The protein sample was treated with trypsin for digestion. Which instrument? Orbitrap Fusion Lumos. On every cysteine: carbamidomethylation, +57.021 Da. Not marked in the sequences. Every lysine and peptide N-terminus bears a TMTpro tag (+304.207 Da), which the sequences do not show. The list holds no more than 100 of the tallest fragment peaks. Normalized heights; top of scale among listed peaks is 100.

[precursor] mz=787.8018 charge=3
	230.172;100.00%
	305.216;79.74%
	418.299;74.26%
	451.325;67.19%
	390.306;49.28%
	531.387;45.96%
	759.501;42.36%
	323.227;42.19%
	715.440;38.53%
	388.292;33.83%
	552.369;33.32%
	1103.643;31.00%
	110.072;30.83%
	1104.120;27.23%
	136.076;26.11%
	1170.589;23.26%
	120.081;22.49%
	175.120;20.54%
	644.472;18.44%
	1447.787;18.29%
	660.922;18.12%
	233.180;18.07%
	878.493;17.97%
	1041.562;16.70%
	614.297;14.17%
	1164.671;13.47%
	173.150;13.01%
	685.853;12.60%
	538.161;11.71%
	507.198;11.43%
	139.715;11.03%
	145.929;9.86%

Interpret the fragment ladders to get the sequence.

Neutral precursor mass: 2360.384 Da, from m/z 787.8018 at charge 3+.

Stepping through the y ions from the C-terminus, beginning from water plus a proton (19.018):
y1 451.325: +432.307 = K(+304.21)
y2 552.369: +101.044 = T
y3 715.440: +163.071 = Y
y4 878.493: +163.053 = Y
y5 1041.562: +163.069 = Y
y6 1170.589: +129.027 = E
Final y -> MH+: 1190.80 = unidentified residues

b ladder as read from the N-terminus, with a proton (1.007) as the base:
b1 418.299: +417.292 = L/I with the terminal +304.21
b2 531.387: +113.088 = L/I
b3 644.472: +113.085 = L/I
b4 759.501: +115.029 = D

The complement of y 1170.589 lies 432.31 from b 759.501: K(+304.21)

IIIDKEYYYTK is the matched peptide, and its calculated mass is 2360.381 Da. The masses do not tell L from I, so that choice is not read from the ladders.

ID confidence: almost certain, 99%
Labelled peaks:
- whole tag, 305.216
- b1, 418.299
- y1, 451.325
- a1, 390.306
- b2, 531.387
- b4, 759.501
- y3, 715.440
- y2, 552.369
- imm Y, 136.076
- y6, 1170.589
- b3, 644.472
- b6++, 660.922
- y4, 878.493
- y5, 1041.562